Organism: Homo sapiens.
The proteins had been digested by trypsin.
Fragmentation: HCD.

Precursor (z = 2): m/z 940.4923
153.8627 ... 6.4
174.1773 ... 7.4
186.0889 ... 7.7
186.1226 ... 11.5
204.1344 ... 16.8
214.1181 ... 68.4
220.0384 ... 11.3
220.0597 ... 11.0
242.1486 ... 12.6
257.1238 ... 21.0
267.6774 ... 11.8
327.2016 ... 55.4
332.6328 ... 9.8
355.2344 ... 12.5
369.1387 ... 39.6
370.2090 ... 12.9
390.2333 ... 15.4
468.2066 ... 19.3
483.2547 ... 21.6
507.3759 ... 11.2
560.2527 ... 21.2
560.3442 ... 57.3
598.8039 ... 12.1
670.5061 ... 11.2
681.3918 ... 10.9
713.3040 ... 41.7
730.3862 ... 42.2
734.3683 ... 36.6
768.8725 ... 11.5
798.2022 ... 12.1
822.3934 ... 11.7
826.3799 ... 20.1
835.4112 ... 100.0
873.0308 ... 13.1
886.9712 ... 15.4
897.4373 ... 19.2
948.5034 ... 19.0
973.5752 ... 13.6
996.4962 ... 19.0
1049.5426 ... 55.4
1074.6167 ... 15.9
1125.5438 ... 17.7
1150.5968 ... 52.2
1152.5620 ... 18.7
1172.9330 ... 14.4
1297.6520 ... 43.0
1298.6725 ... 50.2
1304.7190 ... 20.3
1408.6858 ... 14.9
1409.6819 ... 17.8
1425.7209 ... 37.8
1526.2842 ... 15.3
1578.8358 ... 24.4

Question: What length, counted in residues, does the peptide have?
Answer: 18 amino acid residues.

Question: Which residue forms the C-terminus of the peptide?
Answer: Lysine (K).

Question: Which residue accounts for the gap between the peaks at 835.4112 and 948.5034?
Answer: The residue mass of leucine or isoleucine (L/I) is 113.0841, which matches the gap of 113.0922.

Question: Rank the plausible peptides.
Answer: (carb)-GLIQQFTTITGASESVGK - near certain, 99%

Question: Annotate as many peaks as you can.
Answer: 835.4112: y9; 214.1181: b2; 327.2016: b3; 1049.5426: y11; 1150.5968: y12; 1297.6520: y13; 730.3862: b6; 1425.7209: y14; 734.3683: y8; 257.1238: internal-QQ; 948.5034: y10; 1409.6819: y14-NH3 isotope; 204.1344: y2; 390.2333: y4; 1408.6858: y14-NH3; 370.2090: internal-IQQ; 242.1486: internal-IQ; 355.2344: internal-LIQ; 768.8725: y15-NH3^2; 186.1226: a2